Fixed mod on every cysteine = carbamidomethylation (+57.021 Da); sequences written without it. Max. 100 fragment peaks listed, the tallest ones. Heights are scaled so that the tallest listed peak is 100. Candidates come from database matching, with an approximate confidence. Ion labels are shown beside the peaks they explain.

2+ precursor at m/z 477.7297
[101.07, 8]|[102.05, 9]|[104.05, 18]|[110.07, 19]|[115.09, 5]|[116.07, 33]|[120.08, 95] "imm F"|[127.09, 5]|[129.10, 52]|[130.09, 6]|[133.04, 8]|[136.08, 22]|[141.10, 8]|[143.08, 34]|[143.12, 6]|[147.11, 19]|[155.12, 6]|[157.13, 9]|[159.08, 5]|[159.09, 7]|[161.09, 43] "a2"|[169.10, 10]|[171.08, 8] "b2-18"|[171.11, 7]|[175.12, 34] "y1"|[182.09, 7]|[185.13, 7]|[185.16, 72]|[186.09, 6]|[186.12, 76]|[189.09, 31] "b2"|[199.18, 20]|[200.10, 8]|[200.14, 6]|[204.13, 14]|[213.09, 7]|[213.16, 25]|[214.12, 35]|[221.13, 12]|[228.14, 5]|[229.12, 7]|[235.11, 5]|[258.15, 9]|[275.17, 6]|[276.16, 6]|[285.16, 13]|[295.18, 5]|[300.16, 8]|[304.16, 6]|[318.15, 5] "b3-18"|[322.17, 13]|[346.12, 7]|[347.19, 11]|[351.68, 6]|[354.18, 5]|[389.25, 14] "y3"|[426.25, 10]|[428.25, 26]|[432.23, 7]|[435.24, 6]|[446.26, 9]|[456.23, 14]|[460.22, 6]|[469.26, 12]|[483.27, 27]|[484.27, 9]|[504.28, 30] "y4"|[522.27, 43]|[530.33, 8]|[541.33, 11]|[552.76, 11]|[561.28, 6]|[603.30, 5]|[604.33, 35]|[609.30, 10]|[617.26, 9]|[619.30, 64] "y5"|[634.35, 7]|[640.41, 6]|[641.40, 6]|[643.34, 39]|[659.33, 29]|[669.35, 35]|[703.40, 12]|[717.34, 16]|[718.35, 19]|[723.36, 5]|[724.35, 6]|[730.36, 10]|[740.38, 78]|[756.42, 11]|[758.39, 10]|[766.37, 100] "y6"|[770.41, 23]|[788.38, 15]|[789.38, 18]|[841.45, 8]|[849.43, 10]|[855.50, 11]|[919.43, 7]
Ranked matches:
1) STFDDTIR 99%
Molecular formula: C40H63N11O16; Calculated monoisotopic mass: 953.4454 Da; Precursor mass error: -0.6 ppm; Explained intensity: 24%; Cleavages seen: 5 of 7; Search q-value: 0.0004
Probably mixed in: MNKNELVSAVAEK, charge 3, m/z 478.25; its peaks: 147.11 -> y1 | 276.16 -> y2 | 347.19 -> y3 | 446.26 -> y4 | 604.33 -> y6 | 730.36 -> b6

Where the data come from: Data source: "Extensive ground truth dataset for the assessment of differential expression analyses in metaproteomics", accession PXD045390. Enzyme: trypsin. The fragmentation method was HCD, and the measurements were made on Orbitrap Exploris 480.